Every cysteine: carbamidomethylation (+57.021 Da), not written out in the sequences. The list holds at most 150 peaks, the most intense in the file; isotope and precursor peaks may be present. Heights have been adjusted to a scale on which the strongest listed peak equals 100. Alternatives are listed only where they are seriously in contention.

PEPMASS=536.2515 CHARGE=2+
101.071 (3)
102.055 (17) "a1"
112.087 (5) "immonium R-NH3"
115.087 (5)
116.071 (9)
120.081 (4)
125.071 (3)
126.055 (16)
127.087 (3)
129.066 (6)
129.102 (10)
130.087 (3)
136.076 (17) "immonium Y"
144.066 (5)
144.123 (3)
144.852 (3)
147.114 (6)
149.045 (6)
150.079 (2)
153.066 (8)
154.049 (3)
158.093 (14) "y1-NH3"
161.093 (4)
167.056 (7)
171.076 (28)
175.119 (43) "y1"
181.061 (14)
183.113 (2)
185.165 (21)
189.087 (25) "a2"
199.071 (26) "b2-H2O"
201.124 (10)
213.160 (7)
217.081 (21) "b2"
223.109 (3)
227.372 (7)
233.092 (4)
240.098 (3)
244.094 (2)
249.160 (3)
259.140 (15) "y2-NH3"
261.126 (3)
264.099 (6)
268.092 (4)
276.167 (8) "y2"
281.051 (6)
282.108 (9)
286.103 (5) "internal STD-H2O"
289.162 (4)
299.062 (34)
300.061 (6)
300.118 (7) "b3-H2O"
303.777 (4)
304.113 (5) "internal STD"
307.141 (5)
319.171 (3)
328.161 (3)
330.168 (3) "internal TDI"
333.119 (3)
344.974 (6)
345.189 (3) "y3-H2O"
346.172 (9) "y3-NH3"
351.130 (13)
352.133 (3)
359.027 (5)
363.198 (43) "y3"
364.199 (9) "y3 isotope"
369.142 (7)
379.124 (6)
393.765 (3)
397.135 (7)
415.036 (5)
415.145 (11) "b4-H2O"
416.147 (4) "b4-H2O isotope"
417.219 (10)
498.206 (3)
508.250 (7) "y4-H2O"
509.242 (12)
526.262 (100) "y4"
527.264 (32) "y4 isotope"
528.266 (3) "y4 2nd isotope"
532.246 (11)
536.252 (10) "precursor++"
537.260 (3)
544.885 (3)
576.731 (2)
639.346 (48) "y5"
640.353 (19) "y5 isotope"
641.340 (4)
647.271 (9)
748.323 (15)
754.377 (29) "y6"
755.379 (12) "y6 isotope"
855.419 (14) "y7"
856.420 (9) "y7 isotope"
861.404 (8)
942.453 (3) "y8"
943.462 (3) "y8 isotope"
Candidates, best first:
- ESTDIYSTR (very high, 99%)
Modified residues: none
Molecular formula: C44H70N12O19
Calculated mass: 1070.4880 Da
From protein: Probable 26S proteasome non-ATPase regulatory subunit 3 (Rpn3, P25161)
Residues: 423-431
Protein's organism: Drosophila melanogaster
Neutral mass: 1070.488 Da
Residues whose order the peaks leave open: none

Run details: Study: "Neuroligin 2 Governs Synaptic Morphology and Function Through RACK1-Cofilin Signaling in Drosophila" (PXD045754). The biological material was derived from Drosophila melanogaster. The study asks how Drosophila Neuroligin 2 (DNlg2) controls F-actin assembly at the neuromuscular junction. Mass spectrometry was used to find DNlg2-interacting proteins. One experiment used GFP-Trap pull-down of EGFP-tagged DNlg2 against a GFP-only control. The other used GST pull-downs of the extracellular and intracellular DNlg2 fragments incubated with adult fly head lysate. The sample: extract: affinity pull-down. Digested with trypsin. Fragmentation: HCD; instrument: Q Exactive.